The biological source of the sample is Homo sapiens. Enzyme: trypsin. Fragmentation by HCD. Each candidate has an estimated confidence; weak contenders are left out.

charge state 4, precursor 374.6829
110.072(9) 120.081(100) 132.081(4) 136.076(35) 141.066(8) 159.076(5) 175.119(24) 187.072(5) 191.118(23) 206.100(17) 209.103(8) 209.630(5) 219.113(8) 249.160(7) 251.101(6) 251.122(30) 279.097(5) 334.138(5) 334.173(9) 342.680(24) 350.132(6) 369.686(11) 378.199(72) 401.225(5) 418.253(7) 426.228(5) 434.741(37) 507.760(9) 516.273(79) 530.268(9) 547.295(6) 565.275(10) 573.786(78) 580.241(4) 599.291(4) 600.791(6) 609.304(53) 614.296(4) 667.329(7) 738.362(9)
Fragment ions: y1 175.119, y3 418.253, y3^2+ 209.630, y4 547.295, y5^2+ 342.680, y6^2+ 378.199, y7^2+ 434.741, y8^2+ 516.273, y9^2+ 573.786, y10^2+ 609.304, y3-NH3 401.225, y4-NH3 530.268, y5-NH3 667.329, y6-NH3 738.362, y6-NH3^2+ 369.686, y7-NH3^2+ 426.228, y8-NH3^2+ 507.760, y9-NH3^2+ 565.275, y10-NH3^2+ 600.791, a2 251.122, AD-CO internal 159.076, AD internal 187.072, FA-CO internal 191.118, AH internal 209.103, FA internal 219.113, DY-CO internal 251.101, DY internal 279.097, FAD internal 334.138, ADY internal 350.132, imm(H) 110.072, imm(F) 120.081, imm(Y) 136.076
Match: MFADYLAHESRR
Confidence: firm, 99%
Error: -0.9 ppm | Intensity explained: 93% | Cleavages seen: 9 of 11 | Protein's organism: Homo sapiens